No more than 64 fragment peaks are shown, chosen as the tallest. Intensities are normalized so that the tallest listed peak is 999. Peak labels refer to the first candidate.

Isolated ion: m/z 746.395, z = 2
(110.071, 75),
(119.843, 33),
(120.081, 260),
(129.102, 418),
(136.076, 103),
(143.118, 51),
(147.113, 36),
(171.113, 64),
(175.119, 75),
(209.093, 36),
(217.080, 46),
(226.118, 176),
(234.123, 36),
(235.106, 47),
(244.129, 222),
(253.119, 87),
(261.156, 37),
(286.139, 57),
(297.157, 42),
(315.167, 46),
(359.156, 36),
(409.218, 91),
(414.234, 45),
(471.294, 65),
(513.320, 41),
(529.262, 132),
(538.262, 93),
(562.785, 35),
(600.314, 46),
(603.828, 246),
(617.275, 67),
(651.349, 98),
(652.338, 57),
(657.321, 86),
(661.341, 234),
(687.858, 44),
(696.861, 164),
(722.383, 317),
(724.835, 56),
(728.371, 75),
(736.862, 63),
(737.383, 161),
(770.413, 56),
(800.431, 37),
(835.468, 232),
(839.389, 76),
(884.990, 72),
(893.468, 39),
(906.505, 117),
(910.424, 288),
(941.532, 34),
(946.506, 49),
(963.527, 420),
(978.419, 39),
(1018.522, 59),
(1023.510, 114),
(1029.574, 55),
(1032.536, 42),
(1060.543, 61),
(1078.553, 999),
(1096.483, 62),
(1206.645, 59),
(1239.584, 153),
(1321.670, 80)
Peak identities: 175.119 is y1 | 409.218 is y3 | 538.262 is y4 | 651.349 is y5 | 722.383 is y6 | 835.468 is y7 | 906.505 is y8 | 963.527 is y9 | 1078.553 is y10 | 1206.645 is y11 | 603.828 is y11++ | 1321.670 is y12 | 661.341 is y12++ | 696.861 is y13++ | 171.113 is b2 | 286.139 is b3 | 414.234 is b4 | 529.262 is b5 | 657.321 is b7 | 946.506 is y9-NH3 | 1060.543 is y10-H2O | 652.338 is y12-H2O++ | 687.858 is y13-H2O++ | 143.118 is a2 | 737.383 is precursor-H2O++ | 235.106 is internal FS | 244.129 is internal DK | 315.167 is internal ADK | 359.156 is internal DKN[Deamidated] | 120.081 is immonium F
Best candidate: VADKN[Deamidated]GAIALEFSR (99%)
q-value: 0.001
Source protein: PKD/Chitinase domain-containing protein (Celly_2489, F0RI25)
Residues: 246-259
Observed mass: 1490.775 Da
Order not fixed by the main ion series: F12-S13

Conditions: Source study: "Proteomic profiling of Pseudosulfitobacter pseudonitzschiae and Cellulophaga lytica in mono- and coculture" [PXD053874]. Species listed for the study: Cellulophaga lytica and Pseudosulfitobacter pseudonitzschiae. Cleaved with trypsin. Instrument used: Orbitrap Exploris 480. Fragmentation used: HCD.